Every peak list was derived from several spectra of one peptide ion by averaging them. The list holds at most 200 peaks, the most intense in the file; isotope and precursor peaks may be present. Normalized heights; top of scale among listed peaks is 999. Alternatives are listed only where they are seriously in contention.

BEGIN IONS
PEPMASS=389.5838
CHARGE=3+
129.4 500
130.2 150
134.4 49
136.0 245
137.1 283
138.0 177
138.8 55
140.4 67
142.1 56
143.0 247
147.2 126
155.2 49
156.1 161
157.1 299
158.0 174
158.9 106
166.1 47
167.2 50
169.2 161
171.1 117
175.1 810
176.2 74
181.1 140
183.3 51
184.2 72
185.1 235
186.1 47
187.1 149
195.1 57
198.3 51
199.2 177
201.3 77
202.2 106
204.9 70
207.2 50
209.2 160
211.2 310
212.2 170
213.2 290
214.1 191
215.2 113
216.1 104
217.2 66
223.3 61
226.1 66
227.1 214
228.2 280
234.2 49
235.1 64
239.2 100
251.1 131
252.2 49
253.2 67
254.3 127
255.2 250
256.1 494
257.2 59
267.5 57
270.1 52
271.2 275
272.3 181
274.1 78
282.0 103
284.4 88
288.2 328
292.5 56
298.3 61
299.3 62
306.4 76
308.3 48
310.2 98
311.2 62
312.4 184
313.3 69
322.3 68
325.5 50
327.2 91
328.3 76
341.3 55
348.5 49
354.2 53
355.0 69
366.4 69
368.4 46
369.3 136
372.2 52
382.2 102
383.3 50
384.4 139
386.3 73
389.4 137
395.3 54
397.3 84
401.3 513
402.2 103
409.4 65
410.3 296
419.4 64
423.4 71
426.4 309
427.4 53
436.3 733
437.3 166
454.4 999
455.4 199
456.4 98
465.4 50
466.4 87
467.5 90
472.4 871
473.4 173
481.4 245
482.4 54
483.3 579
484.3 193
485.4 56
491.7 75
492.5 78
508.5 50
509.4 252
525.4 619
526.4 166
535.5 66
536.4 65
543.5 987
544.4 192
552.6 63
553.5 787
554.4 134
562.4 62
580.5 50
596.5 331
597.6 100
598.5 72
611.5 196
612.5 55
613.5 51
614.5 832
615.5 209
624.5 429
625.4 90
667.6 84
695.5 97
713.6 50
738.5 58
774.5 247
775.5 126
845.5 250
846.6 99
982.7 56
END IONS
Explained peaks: 175.1 [y1]; 288.2 [y2]; 401.3 [y3]; 472.4 [y4]; 543.5 [y5]; 614.5 [y6]; 713.6 [y7]; 256.1 [b2]; 454.4 [b4]; 553.5 [b5]; 624.5 [b6]; 695.5 [b7]; 239.2 [b2-NH3]; 436.3 [b4-H2O]; 402.2 [y3 iso1]; 437.3 [b4-H2O iso1]; 455.4 [b4 iso1]; 473.4 [y4 iso1]; 544.4 [y5 iso1]; 554.4 [b5 iso1]; 615.5 [y6 iso1]; 625.4 [b6 iso1]
Candidates, best first:
1) RVPTVAAALLR, 0.99
Modifications: none | Calculated mass: 1165.7295 Da | Explained intensity: 37% | Backbone bonds with an ion: 8 of 10

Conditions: The sample material stems from Zea mays. Frag. method: HCD. The fragment scans are low resolution (about ±0.5 m/z).